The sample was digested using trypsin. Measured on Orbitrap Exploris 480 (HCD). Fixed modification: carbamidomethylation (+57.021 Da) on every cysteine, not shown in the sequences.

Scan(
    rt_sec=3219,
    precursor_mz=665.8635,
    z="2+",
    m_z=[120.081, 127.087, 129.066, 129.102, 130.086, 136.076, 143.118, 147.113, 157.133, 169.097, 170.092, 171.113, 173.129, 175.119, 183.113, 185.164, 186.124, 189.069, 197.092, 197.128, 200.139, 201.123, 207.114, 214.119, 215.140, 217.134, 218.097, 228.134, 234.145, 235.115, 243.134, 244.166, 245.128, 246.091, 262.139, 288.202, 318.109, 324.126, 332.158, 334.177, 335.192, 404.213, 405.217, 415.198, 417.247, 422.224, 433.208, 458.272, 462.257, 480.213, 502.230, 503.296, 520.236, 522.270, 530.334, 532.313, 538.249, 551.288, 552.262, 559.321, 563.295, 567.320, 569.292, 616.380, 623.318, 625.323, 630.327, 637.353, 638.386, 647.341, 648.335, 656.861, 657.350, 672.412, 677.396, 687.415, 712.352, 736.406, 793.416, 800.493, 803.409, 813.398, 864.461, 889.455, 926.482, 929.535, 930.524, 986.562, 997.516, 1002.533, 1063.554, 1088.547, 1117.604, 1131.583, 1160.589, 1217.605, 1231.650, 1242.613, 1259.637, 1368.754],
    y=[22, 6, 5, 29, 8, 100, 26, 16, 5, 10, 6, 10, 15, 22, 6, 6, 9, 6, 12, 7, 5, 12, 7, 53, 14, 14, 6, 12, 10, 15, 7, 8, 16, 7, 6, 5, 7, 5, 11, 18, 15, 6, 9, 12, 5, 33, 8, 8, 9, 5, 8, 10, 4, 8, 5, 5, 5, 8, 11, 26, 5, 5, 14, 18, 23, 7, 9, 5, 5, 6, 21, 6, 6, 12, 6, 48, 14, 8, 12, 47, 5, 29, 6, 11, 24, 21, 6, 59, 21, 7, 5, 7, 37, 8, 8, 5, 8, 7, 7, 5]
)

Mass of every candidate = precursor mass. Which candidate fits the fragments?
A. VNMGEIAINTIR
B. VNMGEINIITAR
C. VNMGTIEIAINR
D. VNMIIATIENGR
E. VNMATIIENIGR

A = VNMGEIAINTIR. Matched b and y ions stand at 11 for A, 8 for B, 6 for C, 5 for D and 7 for E.

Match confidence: high, 99%
Peak identities:
175.12	y(1)
288.20	y(2)
503.30	y(4)
616.38	y(5)
687.42	y(6)
800.49	y(7)
929.54	y(8)
986.56	y(9)
1117.60	y(10)
1231.65	y(11)
214.12	b(2)
197.09	b(2)-NH3
186.12	a(2)
656.86	parent-H2O++
657.35	parent-NH3++